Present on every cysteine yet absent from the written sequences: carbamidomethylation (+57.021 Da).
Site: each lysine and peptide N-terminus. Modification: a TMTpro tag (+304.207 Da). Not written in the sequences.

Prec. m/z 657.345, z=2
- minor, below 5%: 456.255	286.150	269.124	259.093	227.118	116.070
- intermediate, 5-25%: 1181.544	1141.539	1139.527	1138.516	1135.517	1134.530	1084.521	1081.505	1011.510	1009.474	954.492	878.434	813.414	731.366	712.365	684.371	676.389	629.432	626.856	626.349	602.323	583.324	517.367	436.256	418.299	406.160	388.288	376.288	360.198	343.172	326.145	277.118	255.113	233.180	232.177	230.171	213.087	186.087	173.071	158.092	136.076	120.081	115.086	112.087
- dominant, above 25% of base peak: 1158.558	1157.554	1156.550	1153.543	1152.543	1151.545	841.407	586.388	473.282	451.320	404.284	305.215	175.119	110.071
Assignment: MFEELGQR
Chance of being right: 99%
Matched intensity: 29% | Bond coverage: 7 of 7 | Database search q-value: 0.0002 | Source protein: Heat shock protein 105 kDa (HSPH1, Q92598)
Explained peaks:
mz,ion
112.087,R-NH3 immonium
120.081,F immonium
158.092,y1-NH3
175.119,y1
286.150,y2-NH3
305.215,tag ion
343.172,y3-NH3
360.198,y3
406.160,FEE internal
436.256,b1
456.255,y4-NH3
473.282,y4
583.324,b2
602.323,y5
684.371,a3
712.365,b3
731.366,y6
813.414,a4
841.407,b4
878.434,y7
954.492,b5
1011.510,b6

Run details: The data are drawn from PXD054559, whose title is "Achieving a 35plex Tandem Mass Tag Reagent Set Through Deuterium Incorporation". The sample analysed here came from Homo sapiens. Conditions of this sample: material: cells. Enzyme used for proteolysis: trypsin. Fragmentation method: HCD.